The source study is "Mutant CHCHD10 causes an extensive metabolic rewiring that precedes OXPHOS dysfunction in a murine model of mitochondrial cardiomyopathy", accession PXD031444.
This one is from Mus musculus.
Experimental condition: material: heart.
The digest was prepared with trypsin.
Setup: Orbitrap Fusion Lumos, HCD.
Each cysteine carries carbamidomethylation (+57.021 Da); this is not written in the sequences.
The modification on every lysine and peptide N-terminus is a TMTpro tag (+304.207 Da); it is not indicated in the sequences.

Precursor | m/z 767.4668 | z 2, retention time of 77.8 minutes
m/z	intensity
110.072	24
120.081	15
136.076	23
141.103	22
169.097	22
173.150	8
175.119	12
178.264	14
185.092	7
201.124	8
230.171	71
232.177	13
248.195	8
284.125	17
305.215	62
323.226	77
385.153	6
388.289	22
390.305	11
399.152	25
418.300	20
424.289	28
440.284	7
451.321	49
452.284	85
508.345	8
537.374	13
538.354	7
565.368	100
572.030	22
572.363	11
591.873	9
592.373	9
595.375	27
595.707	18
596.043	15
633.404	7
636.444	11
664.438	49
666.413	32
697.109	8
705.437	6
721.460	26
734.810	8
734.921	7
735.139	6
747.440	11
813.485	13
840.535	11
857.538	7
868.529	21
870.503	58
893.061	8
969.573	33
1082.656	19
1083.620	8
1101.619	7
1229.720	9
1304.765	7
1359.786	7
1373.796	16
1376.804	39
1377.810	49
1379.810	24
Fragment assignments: 451.321 -> y1 +K; 666.413 -> y3 +TN; 813.485 -> y4 +F; 870.503 -> y5 +G; 1082.656 -> y7 +LV; 452.284 -> b1 +F; 565.368 -> b2 +L; 664.438 -> b3 +V; 721.460 -> b4 +G; 868.529 -> b5 +F; 969.573 -> b6 +T; 1083.620 -> b7 +N; 424.289 -> a1; 537.374 -> a2; 636.444 -> a3; 840.535 -> a5; 120.081 -> F immonium; 305.215 -> intact tag
Candidate sequences:
1. FLVGFTNK, firm
Modified residues: only the fixed ones; Molecular formula: C61[13C]14H118N12[15N]4O17; Mass error: -1.4 ppm; Share of listed intensity explained: 45%; Bonds covered: 7 of 7; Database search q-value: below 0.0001; Protein: Translocon-associated protein subunit alpha (Ssr1, Q9CY50); Position in protein: 103-110; Species: Mus musculus; Residues whose order the peaks leave open: none